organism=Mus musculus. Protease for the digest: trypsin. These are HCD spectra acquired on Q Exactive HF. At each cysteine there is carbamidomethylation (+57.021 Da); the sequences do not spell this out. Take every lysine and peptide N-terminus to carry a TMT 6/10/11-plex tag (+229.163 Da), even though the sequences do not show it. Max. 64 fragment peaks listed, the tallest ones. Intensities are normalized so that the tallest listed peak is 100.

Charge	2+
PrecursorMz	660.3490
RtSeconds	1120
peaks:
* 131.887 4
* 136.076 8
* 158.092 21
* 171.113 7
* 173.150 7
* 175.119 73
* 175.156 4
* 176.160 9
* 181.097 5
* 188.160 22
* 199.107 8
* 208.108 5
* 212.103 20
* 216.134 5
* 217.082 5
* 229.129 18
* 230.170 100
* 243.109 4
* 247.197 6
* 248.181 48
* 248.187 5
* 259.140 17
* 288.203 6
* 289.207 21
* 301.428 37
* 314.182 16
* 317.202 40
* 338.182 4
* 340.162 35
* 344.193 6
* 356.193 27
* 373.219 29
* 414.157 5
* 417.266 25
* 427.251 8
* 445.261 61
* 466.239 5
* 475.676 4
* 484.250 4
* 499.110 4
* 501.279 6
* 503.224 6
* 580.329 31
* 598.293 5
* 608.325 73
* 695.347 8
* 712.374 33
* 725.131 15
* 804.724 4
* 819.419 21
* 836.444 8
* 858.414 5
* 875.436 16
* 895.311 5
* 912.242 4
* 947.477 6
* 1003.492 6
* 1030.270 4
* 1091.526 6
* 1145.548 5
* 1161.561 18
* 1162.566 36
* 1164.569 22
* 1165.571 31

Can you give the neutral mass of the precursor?
1318.683 Da, found by subtracting 1.00728 from the m/z and multiplying the difference by 2.

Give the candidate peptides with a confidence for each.
SQYPNQPTR
Confidence in the match: very high, 99%

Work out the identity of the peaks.
175.119 y1, 373.219 y3, 501.279 y4, 712.374 y6, 875.436 y7, 1003.492 y8, 317.202 b1, 445.261 b2, 608.325 b3, 819.419 b5, 947.477 b6, 158.092 y1-NH3, 259.140 y2-NH3, 356.193 y3-NH3, 484.250 y4-NH3, 598.293 y5-NH3, 695.347 y6-NH3, 858.414 y7-NH3, 427.251 b2-H2O, 289.207 a1, 417.266 a2, 580.329 a3, 171.113 internal PT-CO, 181.097 internal PT-H2O, 199.107 internal PT, 212.103 internal PN, 243.109 internal NQ, 340.162 internal PNQ, 503.224 internal QYPN, 136.076 imm Y, 230.170 intact tag

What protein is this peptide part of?
COUP transcription factor 2 (Nr2f2, P43135), residues 351 to 359.

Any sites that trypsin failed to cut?
Missed cleavages: none.

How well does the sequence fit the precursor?
The calculated value is m/z 660.3489, and the resulting error is +0.1 ppm.

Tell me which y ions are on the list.
y1, y3, y4, y6, y7 and y8.